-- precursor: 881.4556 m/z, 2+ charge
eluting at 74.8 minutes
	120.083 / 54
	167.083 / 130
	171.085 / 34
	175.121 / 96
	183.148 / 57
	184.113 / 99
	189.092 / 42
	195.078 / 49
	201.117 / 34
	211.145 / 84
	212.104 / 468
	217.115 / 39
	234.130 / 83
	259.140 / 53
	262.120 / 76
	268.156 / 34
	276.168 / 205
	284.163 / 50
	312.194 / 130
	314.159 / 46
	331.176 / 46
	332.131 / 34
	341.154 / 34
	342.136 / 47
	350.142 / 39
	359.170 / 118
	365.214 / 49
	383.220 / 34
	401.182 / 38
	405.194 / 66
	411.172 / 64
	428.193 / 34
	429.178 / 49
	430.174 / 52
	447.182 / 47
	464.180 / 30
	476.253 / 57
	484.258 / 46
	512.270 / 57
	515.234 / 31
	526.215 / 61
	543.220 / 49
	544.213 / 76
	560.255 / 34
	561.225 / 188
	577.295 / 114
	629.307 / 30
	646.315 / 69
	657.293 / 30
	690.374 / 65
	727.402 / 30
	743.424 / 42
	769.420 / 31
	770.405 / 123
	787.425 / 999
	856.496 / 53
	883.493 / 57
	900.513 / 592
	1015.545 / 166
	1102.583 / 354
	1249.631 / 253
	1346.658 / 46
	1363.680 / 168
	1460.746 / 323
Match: TSIPNFSDIPLTAETR - 0.99
Modified residues: none
Formula: C77H124N20O27
Precursor mass error: +1.2 ppm
Bonds covered: 12 of 15
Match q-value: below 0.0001
Protein: methylmalonyl-CoA mutase (Cgl1529, Q8NQA9)
Species: Corynebacterium glutamicum
Order not fixed by the main ion series: T1-I3, A13-E14
What each peak is:
787.425: y7
900.513: y8
212.104: internal PN
1102.583: y10
1460.746: y13
1249.631: y11
276.168: y2
1363.680: y12
1015.545: y9
312.194: internal PLT
770.405: y7-NH3
359.170: internal PNF
577.295: y5
175.121: y1
211.145: internal IP
262.120: internal NF
690.374: y6
512.270: internal PLTAE
883.493: y8-NH3
183.148: internal IP-CO
476.253: y4
120.083: imm F
259.140: y2-NH3
284.163: b3-H2O
1346.658: y12-NH3
769.420: y7-H2O
464.180: internal NFSD

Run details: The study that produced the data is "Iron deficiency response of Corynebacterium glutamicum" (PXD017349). Origin (species): Corynebacterium glutamicum ATCC 13032. Sample details: strain: ATCC 13032; genotype: wild type; material: cells; medium: glucose minimal medium; time: late exponential phase; treatment: regular iron; dose: 36 µM iron. The proteins underwent trypsin digestion. What were the spectra measured on? TripleTOF 6600.